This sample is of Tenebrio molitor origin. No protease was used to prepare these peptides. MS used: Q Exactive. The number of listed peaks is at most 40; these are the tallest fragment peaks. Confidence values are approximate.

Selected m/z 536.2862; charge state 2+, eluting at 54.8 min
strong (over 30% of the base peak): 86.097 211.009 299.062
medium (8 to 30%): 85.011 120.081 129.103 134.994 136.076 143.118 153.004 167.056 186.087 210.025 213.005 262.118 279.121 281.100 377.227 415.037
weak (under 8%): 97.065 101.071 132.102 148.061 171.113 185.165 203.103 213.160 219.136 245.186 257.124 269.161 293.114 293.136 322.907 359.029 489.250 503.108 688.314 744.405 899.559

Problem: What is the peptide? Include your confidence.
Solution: ANAAAYLQHL
ID confidence: 99%
Could also be: none found

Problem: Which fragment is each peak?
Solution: {"y1": 132.102, "y2": 269.161, "y6": 744.405, "b2": 186.087, "b3": 257.124, "immonium L/I": 86.097, "immonium Q": 101.071, "immonium Y": 136.076}

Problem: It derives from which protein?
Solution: Catenin delta-2 (GEV33_005693, A0A8J6HMF2), residues 324 to 333.

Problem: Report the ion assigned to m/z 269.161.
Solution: m/z 269.161 represents y2, namely the last 2 residues (HL), charge 1+.

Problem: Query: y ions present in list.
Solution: y1, y2 and y6.